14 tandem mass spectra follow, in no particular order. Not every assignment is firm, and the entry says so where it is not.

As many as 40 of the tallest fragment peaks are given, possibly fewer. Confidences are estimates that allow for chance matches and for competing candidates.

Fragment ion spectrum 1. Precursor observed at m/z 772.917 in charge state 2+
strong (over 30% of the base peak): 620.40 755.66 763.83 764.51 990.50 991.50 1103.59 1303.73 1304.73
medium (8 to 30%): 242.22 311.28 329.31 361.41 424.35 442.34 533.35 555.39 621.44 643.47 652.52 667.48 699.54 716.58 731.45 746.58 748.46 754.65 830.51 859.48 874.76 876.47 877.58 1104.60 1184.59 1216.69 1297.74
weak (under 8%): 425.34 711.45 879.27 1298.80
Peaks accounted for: none made
Match: not identified

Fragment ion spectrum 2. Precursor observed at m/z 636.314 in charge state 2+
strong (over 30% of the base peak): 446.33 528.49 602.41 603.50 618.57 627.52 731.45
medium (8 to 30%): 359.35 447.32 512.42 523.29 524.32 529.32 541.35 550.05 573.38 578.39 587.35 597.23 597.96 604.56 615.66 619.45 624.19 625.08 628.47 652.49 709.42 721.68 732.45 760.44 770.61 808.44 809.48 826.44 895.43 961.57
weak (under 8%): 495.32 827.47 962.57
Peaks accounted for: y10^2 528.49; y4 446.33; parent-H2O^2 627.52; y7 731.45; y6 602.41; b5-H2O 523.29; b8-H2O 808.44; b8 826.44; y3 359.35; y7+i 732.45; y4+i 447.32; b5 541.35; b7-H2O 709.42; b9-H2O 895.43
Match: ESPNIEGVSPSR
Probability: 90%
Mods: none
Order not shown by the fragments: E1-S2, P3-I5, G7-V8, P10-R12

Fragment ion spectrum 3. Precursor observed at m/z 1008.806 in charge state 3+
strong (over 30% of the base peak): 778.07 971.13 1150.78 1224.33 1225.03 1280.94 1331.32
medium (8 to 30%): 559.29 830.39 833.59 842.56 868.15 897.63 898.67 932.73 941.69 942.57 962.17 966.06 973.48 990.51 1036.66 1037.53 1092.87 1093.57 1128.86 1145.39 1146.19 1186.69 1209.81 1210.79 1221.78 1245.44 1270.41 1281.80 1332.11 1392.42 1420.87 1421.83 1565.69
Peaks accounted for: y18^2 1224.33; b19^2 1186.69; b6-H2O 559.29
Match: GAVYADSHRYQRC[+57.0215]VDLWMYAYMLR
Probability: 60%

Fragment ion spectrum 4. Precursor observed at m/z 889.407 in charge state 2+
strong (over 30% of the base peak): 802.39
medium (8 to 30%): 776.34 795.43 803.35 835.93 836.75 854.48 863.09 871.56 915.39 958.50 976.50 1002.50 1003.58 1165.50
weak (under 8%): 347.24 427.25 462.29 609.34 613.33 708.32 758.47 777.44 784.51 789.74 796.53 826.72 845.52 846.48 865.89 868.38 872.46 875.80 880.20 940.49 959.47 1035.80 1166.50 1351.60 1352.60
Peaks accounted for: none made
Match: none found

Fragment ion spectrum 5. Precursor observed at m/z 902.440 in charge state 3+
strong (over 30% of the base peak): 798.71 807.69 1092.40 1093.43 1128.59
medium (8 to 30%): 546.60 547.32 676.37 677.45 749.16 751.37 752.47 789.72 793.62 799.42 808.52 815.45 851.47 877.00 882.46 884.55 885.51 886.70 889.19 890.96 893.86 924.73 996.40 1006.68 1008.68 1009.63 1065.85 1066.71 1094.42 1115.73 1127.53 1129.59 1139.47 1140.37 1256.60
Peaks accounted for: none made
Match: no peptide assigned

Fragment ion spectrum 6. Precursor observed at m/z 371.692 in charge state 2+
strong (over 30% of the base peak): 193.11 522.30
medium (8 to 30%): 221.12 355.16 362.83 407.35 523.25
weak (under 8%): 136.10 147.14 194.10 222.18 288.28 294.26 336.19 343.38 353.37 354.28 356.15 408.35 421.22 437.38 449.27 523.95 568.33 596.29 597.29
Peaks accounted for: none made
Match: no peptide assigned

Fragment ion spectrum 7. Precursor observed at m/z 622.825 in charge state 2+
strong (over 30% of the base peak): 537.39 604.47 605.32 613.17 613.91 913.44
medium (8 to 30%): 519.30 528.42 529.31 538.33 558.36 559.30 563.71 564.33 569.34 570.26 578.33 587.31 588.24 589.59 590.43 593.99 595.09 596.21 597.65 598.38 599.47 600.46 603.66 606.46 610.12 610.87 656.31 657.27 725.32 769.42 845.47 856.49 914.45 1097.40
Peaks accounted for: none made
Match: not identified

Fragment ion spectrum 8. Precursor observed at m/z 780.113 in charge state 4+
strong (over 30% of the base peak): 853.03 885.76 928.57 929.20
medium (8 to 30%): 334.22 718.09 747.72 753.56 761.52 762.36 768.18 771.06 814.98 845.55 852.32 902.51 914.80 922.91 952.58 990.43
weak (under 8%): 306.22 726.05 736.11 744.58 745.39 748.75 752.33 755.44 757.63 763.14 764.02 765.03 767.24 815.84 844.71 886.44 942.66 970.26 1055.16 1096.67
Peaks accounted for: none made
Match: no peptide assigned

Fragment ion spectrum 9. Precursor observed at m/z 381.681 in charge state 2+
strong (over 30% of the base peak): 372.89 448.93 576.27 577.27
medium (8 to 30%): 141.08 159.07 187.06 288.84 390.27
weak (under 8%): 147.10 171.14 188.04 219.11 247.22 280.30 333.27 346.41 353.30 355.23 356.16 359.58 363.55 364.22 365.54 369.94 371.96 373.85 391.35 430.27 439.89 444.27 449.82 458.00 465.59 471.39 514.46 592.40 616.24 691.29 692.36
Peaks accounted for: y5 576.27; parent-H2O^2 372.89; y5+i 577.27; b2 187.06; y4 390.27; y5^2 288.84; y4+i 391.35; b3-H2O 355.23; b4 444.27
Match: GEWASGR
Probability: 60%

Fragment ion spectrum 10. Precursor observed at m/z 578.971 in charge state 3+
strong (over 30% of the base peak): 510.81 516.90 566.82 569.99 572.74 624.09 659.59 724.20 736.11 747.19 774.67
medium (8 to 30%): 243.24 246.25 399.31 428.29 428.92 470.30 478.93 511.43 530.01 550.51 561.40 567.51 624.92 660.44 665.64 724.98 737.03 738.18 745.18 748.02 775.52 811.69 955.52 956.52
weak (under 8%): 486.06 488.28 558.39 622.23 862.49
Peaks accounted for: none made
Match: no confident match

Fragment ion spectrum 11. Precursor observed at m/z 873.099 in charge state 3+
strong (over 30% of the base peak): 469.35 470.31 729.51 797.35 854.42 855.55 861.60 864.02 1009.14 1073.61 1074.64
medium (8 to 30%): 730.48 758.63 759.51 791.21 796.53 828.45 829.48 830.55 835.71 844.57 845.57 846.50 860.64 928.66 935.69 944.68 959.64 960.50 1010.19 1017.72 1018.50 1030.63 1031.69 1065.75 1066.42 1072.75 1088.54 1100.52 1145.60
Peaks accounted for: none made
Match: no confident match

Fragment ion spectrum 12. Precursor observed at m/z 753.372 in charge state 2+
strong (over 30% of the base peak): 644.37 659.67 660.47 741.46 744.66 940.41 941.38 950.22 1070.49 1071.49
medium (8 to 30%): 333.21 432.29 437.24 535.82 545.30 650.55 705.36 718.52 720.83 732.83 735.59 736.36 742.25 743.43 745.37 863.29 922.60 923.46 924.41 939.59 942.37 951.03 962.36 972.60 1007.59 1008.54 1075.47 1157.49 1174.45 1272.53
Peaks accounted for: none made
Match: no reliable match

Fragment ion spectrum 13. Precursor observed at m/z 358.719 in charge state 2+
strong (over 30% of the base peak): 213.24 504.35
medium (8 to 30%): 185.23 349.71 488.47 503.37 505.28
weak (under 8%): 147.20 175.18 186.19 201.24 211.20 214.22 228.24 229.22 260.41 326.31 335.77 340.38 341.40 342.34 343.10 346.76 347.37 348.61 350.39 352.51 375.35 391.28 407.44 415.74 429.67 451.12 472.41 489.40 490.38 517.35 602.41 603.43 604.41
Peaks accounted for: none made
Match: unidentified

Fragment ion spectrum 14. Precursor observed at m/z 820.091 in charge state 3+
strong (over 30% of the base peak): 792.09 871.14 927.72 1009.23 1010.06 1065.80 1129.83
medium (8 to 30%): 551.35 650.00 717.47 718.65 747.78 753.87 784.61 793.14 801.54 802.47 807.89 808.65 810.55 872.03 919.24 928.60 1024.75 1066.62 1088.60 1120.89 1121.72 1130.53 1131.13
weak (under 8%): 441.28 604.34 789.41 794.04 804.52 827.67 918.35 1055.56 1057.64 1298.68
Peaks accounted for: none made
Match: not identified

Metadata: The sample was sourced from Magallana gigas. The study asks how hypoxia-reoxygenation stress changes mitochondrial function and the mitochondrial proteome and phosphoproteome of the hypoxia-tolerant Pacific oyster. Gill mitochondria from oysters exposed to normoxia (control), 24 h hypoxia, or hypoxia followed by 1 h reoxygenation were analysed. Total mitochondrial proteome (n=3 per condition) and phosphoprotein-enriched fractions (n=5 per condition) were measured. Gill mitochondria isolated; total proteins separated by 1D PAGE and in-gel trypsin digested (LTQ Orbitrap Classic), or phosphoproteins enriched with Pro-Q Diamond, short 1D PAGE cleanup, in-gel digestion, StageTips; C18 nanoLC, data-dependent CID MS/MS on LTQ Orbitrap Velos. Proteins were subjected to digestion with trypsin. Fragment tolerance: 0.5 m/z.